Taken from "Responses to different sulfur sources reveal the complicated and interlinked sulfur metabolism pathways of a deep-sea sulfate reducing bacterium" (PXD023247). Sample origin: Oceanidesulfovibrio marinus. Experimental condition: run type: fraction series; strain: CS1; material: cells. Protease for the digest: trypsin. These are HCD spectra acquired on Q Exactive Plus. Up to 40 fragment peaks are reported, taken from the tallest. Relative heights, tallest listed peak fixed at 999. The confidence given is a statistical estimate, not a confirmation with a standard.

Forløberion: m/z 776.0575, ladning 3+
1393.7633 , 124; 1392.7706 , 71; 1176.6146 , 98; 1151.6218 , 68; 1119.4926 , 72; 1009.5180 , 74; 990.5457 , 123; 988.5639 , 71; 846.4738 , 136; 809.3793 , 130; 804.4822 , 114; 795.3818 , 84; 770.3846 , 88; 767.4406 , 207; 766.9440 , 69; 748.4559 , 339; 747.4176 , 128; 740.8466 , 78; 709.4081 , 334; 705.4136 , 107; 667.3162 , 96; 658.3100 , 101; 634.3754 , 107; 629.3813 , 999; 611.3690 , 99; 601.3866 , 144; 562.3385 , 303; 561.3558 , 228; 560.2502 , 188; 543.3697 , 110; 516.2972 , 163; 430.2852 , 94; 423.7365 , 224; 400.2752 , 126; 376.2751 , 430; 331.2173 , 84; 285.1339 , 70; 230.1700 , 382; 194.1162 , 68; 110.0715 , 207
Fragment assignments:
m/z 376.2751: y1+
m/z 562.3385: y3+
m/z 709.4081: y4+
m/z 846.4738: y5+
m/z 423.7365: y5++
m/z 1119.4926: b7+
m/z 560.2502: b7++
m/z 667.3162: b9++
m/z 740.8466: b10++
m/z 809.3793: b11++
m/z 658.3100: b9-H2O++
m/z 770.3846: precursor-NH3+++
m/z 110.0715: immonium H
m/z 230.1700: cleaved tag
Peptide: (+229.16)-RDMEENDITFHFGEK(+229.16) 0.90
PTMs: a TMT 6/10/11-plex tag on the N-terminus and a TMT 6/10/11-plex tag on K15
Formula: C96[13C]8H158N24[15N]2O32S
Mass error: +1.8 ppm
Explained intensity: 41%
Bonds covered: 6 of 14
Observed mass: 2325.151 Da
Stretches of unproven order: R1-D7, I8-T9, G13-E14